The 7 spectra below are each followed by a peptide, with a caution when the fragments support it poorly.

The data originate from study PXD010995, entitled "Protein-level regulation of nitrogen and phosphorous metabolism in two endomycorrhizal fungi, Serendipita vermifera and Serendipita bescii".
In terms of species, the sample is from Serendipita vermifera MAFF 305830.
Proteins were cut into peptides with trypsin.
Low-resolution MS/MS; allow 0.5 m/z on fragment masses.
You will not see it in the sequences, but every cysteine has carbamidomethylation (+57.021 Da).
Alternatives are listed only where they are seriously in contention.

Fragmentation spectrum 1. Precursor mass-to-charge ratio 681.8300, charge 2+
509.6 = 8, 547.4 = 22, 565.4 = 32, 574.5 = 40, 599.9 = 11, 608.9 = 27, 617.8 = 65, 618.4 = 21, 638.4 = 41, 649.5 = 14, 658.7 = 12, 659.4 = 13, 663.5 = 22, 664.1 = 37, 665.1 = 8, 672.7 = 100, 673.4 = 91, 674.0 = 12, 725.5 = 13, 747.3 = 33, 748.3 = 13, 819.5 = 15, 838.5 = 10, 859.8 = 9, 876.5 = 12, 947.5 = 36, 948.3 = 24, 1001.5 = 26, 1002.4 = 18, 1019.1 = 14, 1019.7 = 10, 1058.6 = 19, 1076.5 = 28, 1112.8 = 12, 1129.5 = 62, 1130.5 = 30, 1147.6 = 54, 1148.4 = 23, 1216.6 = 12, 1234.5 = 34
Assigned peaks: no ion series assigned
Suggested sequence: unassigned

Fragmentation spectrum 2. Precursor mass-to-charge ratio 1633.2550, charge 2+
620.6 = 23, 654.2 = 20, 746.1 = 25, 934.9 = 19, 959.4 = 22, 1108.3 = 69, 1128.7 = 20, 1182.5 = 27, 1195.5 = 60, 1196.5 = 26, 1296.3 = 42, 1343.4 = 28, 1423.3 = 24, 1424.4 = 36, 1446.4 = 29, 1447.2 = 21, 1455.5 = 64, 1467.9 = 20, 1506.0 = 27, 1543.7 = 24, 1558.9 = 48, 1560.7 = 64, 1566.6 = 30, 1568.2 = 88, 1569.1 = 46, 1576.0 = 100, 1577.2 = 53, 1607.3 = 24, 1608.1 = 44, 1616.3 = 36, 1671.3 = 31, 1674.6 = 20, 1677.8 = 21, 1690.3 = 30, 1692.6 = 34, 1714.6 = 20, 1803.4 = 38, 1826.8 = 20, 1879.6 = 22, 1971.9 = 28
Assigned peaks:
1576.0 → y28^2
1108.3 → y11
1560.7 → y15
1195.5 → y12
1971.9 → b16
1196.5 → y12 13C
1543.7 → y15-NH3
1677.8 → a14
Suggested sequence: DIENQYETQITQIEHEVSSSGQEVQ(deam)SSAK, 55%; or DIENQYETQITQIEHEVSSSGQ(deam)EVQSSAK, 25%

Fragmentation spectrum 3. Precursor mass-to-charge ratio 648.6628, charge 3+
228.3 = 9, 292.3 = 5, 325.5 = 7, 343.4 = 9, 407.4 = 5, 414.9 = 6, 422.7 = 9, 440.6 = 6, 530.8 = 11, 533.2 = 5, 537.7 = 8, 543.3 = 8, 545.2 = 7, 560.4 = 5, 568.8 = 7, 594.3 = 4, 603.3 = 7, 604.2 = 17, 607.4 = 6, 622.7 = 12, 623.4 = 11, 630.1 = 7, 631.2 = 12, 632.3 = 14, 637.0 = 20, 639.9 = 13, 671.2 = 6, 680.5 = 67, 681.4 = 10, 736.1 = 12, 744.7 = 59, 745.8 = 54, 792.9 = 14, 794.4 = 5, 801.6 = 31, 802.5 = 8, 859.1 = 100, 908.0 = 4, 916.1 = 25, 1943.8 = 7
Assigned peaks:
859.1 → y15^2
680.5 → y12^2
744.7 → y13^2
801.6 → y14^2
916.1 → y16^2
622.7 → y11^2
736.1 → b13^2 or y13-H2O^2
530.8 → y9^2
343.4 → b3
228.3 → b2
603.3 → y5
607.4 → b11^2
Suggested sequence: LNDLEDALQ(deam)Q(deam)AKEDLAR, 98%

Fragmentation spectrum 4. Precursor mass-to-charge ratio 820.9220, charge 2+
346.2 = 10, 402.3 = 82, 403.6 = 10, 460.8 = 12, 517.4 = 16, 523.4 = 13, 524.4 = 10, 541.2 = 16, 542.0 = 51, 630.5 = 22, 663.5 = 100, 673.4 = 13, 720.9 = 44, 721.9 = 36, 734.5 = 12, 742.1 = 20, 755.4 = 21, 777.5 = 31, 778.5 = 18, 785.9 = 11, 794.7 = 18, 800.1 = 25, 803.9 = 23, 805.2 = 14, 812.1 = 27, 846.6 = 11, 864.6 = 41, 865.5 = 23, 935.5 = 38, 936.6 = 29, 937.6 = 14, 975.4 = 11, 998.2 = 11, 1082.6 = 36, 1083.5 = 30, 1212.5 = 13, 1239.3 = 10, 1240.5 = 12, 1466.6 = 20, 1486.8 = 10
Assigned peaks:
663.5 → y11^2
402.3 → y3
542.0 → y9^2
720.9 → y12^2
864.6 → y7
935.5 → y8
1082.6 → y9
777.5 → y6
1083.5 → y9 13C
936.6 → y8 13C
812.1 → precursor-H2O^2
865.5 → y7 13C
630.5 → y5
778.5 → y6 13C
541.2 → b5-H2O
517.4 → y4
Suggested sequence: SLN(deam)NQ(deam)FASFIDKVR, 65%; or SLN(deam)N(deam)QFASFIDKVR, 20%; or SLNN(deam)Q(deam)FASFIDKVR, 10%

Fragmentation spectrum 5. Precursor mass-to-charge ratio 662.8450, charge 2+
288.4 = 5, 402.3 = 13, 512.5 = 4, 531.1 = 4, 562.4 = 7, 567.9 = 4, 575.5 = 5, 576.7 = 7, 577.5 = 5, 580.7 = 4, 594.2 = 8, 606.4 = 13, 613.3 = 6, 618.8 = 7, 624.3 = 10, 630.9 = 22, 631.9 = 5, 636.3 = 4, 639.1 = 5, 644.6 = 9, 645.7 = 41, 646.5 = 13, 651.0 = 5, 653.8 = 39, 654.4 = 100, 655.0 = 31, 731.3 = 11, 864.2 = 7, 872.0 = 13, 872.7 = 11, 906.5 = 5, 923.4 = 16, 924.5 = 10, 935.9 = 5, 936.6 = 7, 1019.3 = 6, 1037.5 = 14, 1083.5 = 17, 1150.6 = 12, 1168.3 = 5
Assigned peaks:
653.8 → precursor-H2O^2
923.4 → b8
402.3 → y3
1150.6 → b10
731.3 → y6
924.5 → b8 13C
594.2 → b5
562.4 → y9^2
906.5 → b8-NH3
Suggested sequence: NSKIEISELNR, carrying a sodium ion in place of a proton (+21.982 Da) at an undetermined site, 90%

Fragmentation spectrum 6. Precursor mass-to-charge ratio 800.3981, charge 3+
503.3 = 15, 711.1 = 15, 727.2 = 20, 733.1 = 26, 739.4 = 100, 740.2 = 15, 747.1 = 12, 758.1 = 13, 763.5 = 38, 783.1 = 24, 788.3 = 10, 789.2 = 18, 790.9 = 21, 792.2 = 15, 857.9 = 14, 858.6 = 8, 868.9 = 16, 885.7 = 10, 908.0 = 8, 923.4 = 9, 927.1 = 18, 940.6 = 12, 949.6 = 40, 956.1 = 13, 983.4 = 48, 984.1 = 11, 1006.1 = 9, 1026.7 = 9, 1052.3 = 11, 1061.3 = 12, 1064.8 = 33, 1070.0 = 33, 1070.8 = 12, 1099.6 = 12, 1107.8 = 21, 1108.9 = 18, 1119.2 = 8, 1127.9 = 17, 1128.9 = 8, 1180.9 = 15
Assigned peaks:
739.4 → y19^3
983.4 → y17^2
1064.8 → y18^2
1070.0 → b19^2
503.3 → y4
857.9 → y15^2
Suggested sequence: LASYLDKVQALEEANNDLENK with a sodium ion in place of a proton (+21.982 Da) (unlocalised), 40%

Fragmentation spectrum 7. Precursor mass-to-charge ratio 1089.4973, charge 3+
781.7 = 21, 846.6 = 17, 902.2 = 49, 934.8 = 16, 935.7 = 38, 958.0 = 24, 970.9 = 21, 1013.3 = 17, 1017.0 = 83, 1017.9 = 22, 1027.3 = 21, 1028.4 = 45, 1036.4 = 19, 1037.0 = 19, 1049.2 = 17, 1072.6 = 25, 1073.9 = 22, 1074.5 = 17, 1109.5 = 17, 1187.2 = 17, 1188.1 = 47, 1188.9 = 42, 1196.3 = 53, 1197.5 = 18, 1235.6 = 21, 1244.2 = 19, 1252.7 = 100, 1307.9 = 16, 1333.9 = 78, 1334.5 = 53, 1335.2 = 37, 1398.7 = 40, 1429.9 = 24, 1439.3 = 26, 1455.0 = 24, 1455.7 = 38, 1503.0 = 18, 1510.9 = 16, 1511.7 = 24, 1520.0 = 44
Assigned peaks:
1252.7 → y23^2
1017.0 → y19^2
1333.9 → y24^2
1196.3 → y12
902.2 → y17^2
1188.1 → y22^2
1520.0 → y27^2
1335.2 → b11
1455.0 → y26^2
781.7 → y15^2
1036.4 → b17^2
1109.5 → y11
Suggested sequence: DIENQYETQITQIEHEVSSSGQ(deam)EVQ(deam)SSAK, 80%